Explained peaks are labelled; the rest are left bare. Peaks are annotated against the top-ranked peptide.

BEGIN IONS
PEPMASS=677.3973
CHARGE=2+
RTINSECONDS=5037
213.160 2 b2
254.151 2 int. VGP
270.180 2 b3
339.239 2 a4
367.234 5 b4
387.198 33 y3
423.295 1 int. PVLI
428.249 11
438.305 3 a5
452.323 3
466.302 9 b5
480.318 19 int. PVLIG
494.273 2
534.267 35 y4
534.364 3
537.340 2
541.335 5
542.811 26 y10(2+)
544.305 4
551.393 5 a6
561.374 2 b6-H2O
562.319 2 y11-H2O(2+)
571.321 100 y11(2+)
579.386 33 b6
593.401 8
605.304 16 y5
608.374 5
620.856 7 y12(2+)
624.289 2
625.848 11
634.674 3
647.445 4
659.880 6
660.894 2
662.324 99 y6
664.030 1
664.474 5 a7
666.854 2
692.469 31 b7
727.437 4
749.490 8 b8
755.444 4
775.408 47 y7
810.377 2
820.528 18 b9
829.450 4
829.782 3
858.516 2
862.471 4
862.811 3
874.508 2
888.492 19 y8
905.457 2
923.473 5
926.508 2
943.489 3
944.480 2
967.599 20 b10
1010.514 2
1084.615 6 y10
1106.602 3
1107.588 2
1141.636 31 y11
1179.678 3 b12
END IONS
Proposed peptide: LVGPVLIGAFPDR, probability 99%
Modified residues: none
Chemical formula: C64H104N16O16
Monoisotopic mass: 1352.7816 Da
Precursor mass error: -1.2 ppm
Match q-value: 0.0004
Precursor neutral mass: 1352.780 Da

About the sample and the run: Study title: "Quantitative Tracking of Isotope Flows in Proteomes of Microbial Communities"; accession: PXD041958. Conditions of this sample: organism: acid mine drainage microbial community; material: biofilm; time: time point 0; setting: laboratory bioreactor, 40 °C, aerobic. The peptides result from digestion with trypsin. Acquisition details: instrument LTQ Orbitrap Velos, fragmentation CID.